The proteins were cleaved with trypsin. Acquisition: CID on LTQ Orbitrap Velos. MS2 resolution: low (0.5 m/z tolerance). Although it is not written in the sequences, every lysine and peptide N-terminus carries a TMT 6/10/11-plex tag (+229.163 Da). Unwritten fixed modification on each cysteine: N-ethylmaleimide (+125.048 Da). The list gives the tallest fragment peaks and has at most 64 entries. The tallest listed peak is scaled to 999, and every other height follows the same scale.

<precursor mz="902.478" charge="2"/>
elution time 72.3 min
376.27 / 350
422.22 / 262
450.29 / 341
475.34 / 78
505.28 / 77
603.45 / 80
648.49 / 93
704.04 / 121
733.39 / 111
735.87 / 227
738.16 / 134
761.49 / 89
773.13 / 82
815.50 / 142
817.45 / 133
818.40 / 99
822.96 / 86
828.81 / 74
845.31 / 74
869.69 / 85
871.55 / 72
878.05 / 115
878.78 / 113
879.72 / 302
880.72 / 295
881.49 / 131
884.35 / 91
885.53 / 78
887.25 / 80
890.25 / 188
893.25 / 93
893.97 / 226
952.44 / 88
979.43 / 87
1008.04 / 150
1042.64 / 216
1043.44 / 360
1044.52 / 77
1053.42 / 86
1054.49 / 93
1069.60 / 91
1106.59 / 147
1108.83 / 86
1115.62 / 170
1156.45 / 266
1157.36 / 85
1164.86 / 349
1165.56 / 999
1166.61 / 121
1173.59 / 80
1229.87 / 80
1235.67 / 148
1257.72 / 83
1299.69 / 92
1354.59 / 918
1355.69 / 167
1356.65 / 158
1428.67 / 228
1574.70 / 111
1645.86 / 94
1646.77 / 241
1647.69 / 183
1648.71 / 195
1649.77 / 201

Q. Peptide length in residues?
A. Number of residues: 10.

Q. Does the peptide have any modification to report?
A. No.

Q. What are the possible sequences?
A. GYPTICYFEK, very strong

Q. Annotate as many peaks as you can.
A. 376.27 (y(1)), 422.22 (a(2)), 450.29 (b(2)), 505.28 (y(2)), 648.49 (b(4)), 761.49 (b(5)), 815.50 (y(4)), 893.25 (precursor-H2O^2+), 1043.44 (y(5)), 1044.52 (y(5) 13C), 1156.45 (y(6)), 1157.36 (y(6) 13C), 1257.72 (y(7)), 1299.69 (b(8)), 1354.59 (y(8)), 1355.69 (y(8) 13C), 1428.67 (b(9))

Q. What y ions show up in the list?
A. y1, y2, y4, y5, y6, y7 and y8.

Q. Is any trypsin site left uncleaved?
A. No, none.